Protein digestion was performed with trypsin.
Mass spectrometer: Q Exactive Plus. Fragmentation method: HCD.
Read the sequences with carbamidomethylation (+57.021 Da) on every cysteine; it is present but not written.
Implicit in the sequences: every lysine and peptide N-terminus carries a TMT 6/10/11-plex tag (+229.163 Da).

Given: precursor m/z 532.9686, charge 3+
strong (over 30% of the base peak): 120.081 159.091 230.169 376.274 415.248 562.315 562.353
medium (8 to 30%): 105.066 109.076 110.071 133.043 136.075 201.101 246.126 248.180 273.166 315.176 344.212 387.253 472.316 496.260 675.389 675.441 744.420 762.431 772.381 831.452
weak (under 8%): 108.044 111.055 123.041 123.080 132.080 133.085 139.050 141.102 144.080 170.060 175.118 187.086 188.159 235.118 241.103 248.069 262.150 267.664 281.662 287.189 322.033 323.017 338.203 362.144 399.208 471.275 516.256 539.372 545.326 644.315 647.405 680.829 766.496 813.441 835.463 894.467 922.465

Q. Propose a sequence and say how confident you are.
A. NAFISCIWK, very high

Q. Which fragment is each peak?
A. {"120.081": "imm(F)", "133.043": "imm(C(cam))", "159.091": "imm(W)", "230.169": "tag ion", "248.069": "int(SC)", "273.166": "y2-NH3++", "344.212": "b1", "376.274": "y1", "387.253": "a2", "415.248": "b2", "545.326": "y2-NH3", "562.315": "b3", "562.353": "y2", "675.441": "y3", "744.420": "b5-H2O", "762.431": "b5", "835.463": "y4", "894.467": "a6", "922.465": "b6"}

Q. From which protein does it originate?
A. Exocyst complex component 1 (Exoc1, Q8R3S6), residues 109 to 117.

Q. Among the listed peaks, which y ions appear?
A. y1, y2, y3 and y4.

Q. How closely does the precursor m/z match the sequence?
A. The error is -3.7 ppm relative to the theoretical m/z of 532.9706.

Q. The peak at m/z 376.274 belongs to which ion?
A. Peak m/z 376.274 -> y1: the last residue (K), charge 1+.